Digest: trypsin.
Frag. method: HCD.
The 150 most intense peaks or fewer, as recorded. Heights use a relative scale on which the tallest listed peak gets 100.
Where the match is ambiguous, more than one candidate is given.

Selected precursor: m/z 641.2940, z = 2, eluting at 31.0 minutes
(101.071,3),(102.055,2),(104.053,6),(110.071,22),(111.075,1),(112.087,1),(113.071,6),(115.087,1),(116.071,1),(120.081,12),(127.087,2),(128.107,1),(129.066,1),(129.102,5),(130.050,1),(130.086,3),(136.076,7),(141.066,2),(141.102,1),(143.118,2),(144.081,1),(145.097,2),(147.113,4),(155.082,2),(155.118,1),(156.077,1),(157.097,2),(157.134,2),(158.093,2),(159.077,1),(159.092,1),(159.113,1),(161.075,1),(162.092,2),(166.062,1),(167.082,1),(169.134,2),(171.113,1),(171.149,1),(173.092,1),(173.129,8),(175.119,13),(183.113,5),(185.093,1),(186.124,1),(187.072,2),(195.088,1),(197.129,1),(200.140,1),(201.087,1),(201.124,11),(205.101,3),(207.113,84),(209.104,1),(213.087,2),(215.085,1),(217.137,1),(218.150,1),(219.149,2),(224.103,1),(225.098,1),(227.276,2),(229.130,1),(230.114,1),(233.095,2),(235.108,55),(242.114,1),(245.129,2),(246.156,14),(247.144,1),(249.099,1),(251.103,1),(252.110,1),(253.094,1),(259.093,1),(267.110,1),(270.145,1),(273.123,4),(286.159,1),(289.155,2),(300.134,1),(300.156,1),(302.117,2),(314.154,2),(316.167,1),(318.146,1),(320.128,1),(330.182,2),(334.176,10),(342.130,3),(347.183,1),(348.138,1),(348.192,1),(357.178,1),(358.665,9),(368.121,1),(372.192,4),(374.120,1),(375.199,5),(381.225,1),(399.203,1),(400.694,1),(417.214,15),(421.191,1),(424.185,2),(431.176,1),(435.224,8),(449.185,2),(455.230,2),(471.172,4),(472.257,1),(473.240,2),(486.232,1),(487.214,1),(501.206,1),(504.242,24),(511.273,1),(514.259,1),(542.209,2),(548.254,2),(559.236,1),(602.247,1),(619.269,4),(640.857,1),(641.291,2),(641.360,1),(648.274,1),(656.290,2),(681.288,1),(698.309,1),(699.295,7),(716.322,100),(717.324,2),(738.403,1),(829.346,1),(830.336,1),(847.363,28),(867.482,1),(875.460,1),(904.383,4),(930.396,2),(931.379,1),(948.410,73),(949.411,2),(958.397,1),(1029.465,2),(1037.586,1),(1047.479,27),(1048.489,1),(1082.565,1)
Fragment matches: {"716.32": "y6", "207.11": "a2", "948.41": "y8", "235.11": "b2", "847.36": "y7", "1047.48": "y9", "504.24": "y4", "417.21": "b4-H2O", "246.16": "y2", "175.12": "y1", "120.08": "immonium F", "201.12": "int. VT", "334.18": "b3", "358.67": "y6 2+", "435.22": "b4", "173.13": "int. VT-CO", "699.30": "y6-NH3", "104.05": "immonium M", "183.11": "int. VT-H2O", "375.20": "y3", "619.27": "y5", "471.17": "int. PDEE", "205.10": "int. TM-CO", "342.13": "int. PDE", "424.19": "y7 2+", "213.09": "int. PD", "542.21": "int. PDEEA", "219.15": "int. FV-CO", "330.18": "int. FVT-H2O", "548.25": "b5-H2O", "158.09": "y1-NH3", "233.10": "int. TM", "930.40": "y8-H2O", "949.41": "y8 13C", "1029.47": "y9-H2O", "641.29": "precursor 2+", "102.06": "immonium E", "717.32": "y6 13C", "830.34": "y7-NH3", "348.19": "int. FVT", "316.17": "b3-H2O", "247.14": "int. FV", "931.38": "y8-NH3", "229.13": "y2-NH3", "602.25": "y5-NH3", "185.09": "int. PD-CO", "698.31": "y6-H2O", "112.09": "immonium R-NH3", "486.23": "y4-H2O", "215.09": "int. TM-H2O", "173.09": "int. EA-CO", "829.35": "y7-H2O", "1048.49": "y9 13C", "201.09": "int. EA", "259.09": "int. EE", "487.21": "y4-NH3", "374.12": "int. DEE"}
Top hit: SFVTMPDEEAR
Certainty: very strong
Formula: C54H84N14O20S
Monoisotopic mass: 1280.5707 Da
Backbone bonds with an ion: 9 of 10
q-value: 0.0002
Stretches of unproven order: S1-F2